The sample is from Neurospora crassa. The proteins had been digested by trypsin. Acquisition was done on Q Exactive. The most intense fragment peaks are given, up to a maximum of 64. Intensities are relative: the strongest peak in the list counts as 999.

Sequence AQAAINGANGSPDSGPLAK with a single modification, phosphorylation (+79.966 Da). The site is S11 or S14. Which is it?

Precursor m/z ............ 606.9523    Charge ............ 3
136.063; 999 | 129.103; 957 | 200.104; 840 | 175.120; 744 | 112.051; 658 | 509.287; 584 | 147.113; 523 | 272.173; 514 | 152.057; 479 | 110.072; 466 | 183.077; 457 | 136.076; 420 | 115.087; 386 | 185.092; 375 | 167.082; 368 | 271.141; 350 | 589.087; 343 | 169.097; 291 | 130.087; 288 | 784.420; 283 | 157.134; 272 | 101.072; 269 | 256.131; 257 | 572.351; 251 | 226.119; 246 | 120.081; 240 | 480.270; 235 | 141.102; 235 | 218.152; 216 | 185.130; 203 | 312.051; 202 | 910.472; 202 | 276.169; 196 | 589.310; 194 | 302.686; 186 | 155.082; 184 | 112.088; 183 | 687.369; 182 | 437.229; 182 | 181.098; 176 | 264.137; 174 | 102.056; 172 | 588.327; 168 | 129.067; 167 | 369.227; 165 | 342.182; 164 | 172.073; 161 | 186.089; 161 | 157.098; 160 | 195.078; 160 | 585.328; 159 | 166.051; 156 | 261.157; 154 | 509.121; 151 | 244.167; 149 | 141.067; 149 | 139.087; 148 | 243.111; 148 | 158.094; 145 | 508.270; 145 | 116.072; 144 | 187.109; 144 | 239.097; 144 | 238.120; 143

A modification at S11 accounts for y6 at 572.351, y7 at 687.369 and y8 at 784.420, whereas one at S14 does not. The residue carrying it is S11: AQAAINGANGS(ph)PDSGPLAK.

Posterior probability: 0.99
Interpreted peaks: [(147.113, "y1"), (218.152, "y2"), (572.351, "y6"), (687.369, "y7"), (784.420, "y8"), (200.104, "b2"), (271.141, "b3"), (342.182, "b4"), (129.103, "y1-H2O"), (130.087, "y1-NH3"), (910.472, "y10-H3PO4"), (183.077, "b2-NH3"), (243.111, "internal-NGA"), (101.072, "immonium Q")]